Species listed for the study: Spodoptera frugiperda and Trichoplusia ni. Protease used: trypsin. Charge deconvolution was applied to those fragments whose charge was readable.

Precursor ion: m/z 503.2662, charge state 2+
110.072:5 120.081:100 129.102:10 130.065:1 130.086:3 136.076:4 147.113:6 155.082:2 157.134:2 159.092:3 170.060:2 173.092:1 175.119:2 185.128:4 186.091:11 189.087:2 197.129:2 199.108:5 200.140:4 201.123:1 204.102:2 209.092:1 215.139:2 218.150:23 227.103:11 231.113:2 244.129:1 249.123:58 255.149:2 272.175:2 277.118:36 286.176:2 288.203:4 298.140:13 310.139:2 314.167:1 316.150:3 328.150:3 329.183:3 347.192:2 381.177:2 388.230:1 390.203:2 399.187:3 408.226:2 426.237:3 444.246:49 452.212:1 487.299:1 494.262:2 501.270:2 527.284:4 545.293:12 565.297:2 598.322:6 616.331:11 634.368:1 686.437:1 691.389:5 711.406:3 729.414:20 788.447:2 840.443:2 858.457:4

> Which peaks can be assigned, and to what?
* 120.081 = imm. F
* 249.123 = a2+
* 444.246 = y4+
* 277.118 = b2+
* 218.150 = y2+
* 729.414 = y7+
* 298.140 = int(PEA)
* 545.293 = y5+
* 227.103 = int(PE)
* 616.331 = y6+
* 129.102 = y1-H2O+
* 598.322 = y6-H2O+
* 147.113 = y1+
* 199.108 = int(TP)
* 200.140 = y2-H2O+
* 185.128 = int(LA)
* 527.284 = y5-H2O+
* 858.457 = y8+
* 130.086 = y1-NH3+
* 711.406 = y7-H2O+
* 426.237 = y4-H2O+
* 399.187 = int(ATPE)
* 329.183 = y3-H2O+
* 328.150 = int(TPE)
* 286.176 = int(LAT)
* 155.082 = int(AT-H2O)
* 347.192 = y3+
* 157.134 = int(LA-CO)
* 310.139 = int(TPE-H2O)
* 390.203 = b3+
* 840.443 = y8-H2O+
* 494.262 = prec-H2O++
* 201.123 = y2-NH3+
* 173.092 = int(AT)
* 209.092 = int(PE-H2O)

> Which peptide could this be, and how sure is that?
FELATPEAK (near certain, 99%)

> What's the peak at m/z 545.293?
At m/z 545.293: y5+, corresponding to the last 5 residues (TPEAK), charge 1+.

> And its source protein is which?
Scaffold attachment factor B1 isoform X1 (LOC118278276, A0A9R0DHD2, Spodoptera frugiperda), residues 54 to 62; number of other genes with the same peptide: 1.

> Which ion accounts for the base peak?
m/z: 120.081 | Ion: imm. F | Description: the immonium ion of phenylalanine

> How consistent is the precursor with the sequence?
The calculated m/z equals 503.2662; accordingly, the error equals 0.0 ppm.